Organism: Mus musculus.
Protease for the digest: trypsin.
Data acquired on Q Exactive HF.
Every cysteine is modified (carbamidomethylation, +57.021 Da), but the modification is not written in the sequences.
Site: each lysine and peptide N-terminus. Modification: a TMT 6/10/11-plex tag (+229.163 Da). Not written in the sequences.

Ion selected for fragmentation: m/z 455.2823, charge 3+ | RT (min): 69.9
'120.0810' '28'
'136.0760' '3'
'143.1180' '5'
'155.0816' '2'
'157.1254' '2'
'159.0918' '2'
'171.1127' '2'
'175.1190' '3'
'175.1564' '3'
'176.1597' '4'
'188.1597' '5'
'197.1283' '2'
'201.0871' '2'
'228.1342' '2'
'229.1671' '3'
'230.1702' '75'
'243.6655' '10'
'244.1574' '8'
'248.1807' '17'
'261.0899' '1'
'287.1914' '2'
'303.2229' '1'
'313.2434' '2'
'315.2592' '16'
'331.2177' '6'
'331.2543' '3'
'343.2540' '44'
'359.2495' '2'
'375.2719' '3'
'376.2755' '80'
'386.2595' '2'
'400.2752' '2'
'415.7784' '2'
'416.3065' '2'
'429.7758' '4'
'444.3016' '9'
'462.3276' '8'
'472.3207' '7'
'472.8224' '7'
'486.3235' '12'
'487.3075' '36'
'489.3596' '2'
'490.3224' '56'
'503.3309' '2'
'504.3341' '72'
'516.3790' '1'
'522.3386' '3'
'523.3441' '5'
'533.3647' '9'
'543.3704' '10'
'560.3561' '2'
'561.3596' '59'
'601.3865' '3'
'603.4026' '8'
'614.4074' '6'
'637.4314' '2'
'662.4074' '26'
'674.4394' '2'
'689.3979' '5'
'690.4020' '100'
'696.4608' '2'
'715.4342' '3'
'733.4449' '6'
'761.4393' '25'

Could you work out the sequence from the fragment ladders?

Given a precursor m/z of 455.2823 and a charge of 3+, the neutral mass equals 1362.825 Da.

The y series goes from the C-terminus, and its starting value is water plus a proton (19.018):
y1 376.2755: +357.2577 = K(+229.16)
y2 504.3341: +128.0586 = Q
y3 603.4026: +99.0685 = V
y4 674.4394: +71.0368 = A
Whole peptide (MH+) minus the last y ion: 689.39 = a stretch of undetermined residues

The b series is read from the N-terminus and starts from a proton (1.007):
b1 343.2540: +342.2467 = L/I with the terminal +229.16
b2 490.3224: +147.0684 = F
b3 561.3596: +71.0372 = A
b4 690.4020: +129.0424 = E
b5 761.4393: +71.0373 = A
Gap from the last b ion to MH+ - H2O: 584.38 = a stretch of undetermined residues

The matching sequence is LFAEAVQK, which has a calculated mass of 1362.828 Da. Note that the steps do not separate L from I.

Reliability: 99%
Peak labels:
ion	m/z
b4	690.4020
y1	376.2755
cleaved tag	230.1702
y2	504.3341
b3	561.3596
b2	490.3224
b1	343.2540
y2-NH3	487.3075
imm. F	120.0810
a4	662.4074
b5	761.4393
a1	315.2592
y2-H2O	486.3235
a3	533.3647
y2-NH3++	244.1574
a2	462.3276
y3	603.4026
a5	733.4449
int(AV-CO)	143.1180
y1-NH3	359.2495
int(AE)	201.0871
y4	674.4394
int(AV)	171.1127
int(VQ)	228.1342